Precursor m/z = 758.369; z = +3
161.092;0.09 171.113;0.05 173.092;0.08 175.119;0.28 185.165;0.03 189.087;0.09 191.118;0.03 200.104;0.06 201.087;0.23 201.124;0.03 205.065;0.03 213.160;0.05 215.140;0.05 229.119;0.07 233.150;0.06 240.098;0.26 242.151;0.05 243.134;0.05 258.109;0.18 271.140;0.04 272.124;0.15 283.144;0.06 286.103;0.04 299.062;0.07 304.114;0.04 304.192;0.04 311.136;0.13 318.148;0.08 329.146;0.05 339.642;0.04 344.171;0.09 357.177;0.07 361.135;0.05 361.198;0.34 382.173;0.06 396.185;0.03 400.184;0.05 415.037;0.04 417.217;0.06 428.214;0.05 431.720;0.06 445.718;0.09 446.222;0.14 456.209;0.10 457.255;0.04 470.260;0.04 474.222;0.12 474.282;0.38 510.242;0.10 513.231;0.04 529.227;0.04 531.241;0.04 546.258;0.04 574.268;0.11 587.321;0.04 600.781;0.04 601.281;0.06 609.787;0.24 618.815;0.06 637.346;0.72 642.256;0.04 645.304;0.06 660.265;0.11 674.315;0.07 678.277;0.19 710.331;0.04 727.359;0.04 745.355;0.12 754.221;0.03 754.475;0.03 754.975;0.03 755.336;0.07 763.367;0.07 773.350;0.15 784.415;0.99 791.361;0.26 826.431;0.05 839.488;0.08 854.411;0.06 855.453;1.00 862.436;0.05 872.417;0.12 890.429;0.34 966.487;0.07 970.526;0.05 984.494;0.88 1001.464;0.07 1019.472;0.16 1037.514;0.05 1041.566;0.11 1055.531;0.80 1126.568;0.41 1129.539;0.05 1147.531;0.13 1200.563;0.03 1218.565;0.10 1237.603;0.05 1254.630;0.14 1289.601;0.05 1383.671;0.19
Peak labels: y1 +R 175.119 | y2 +W 361.198 | y3 +I 474.282 | y4 +Y 637.346 | y5 +F 784.415 | y6 +A 855.453 | y7 +E 984.494 | y8 +A 1055.531 | y9 +A 1126.568 | y10 +Q 1254.630 | y11 +E 1383.671 | b2 +TS 189.087 | b3 +D 304.114 | b4 +G 361.135 | b5 +L 474.222 | b6 +G 531.241 | b7 +M[Oxidation] 678.277 | b8 +L 791.361 | b9 +V 890.429 | b10 +E 1019.472 | b11 +Q 1147.531 | b12 +A 1218.565 | b13 +A 1289.601 | y2-NH3 344.171 | y3-NH3 457.255 | y7-H2O 966.487 | y8-H2O 1037.514 | y10-NH3 1237.603 | y10-H2O²⁺ 618.815 | b3-H2O 286.103 | b5-H2O 456.209 | b6-H2O 513.231 | b7-H2O 660.265 | b8-CH4SO 727.359 | b8-H2O 773.350 | b9-CH4SO 826.431 | b9-H2O 872.417 | b10-H2O 1001.464 | b12-H2O 1200.563 | a2 161.092 | a5 446.222 | a8 763.367 | a9 862.436 | int GL 171.113 | int AE-CO 173.092 | int LV-CO 185.165 | int QA 200.104 | int AE 201.087 | int VE-CO 201.124 | int GM[Oxidation] 205.065 | int LV 213.160 | int VE 229.119 | int EQ-H2O 240.098 | int EQ 258.109 | int QAA 271.140 | int AAE 272.124 | int EQA-H2O 311.136 | int LGM[Oxidation] 318.148 | int EQA 329.146 | int VEQ 357.177 | int AFY 382.173 | int EQAA 400.184 | int GM[Oxidation]LV 417.217 | int VEQA 428.214 | int LVEQ 470.260
Assignment: TSDGLGM[Oxidation]LVEQAAEAFYIWR
Match confidence: 99%
Other candidates: none
PTMs: oxidation on M7
Monoisotopic mass: 2272.0834 Da
Backbone bonds with an ion: 18 of 19
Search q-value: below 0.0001
Protein match: Shikimate dehydrogenase (NADP(+)) (aroE, Q0K6Y5)
Location: 253-272
Measured neutral mass: 2272.085 Da

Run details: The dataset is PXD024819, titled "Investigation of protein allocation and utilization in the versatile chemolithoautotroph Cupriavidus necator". The sample was taken from Cupriavidus necator H16. Sample conditions: strain: H16 (DSM 428); genome: GCA_000009285.2; material: whole cells; setting: chemostat steady state; medium: minimal medium, ammonium limitation (fructose carbon source); dilution rate: 0.25 per hour. Protease used: trypsin. Fragmentation by HCD; spectra measured on Q Exactive HF.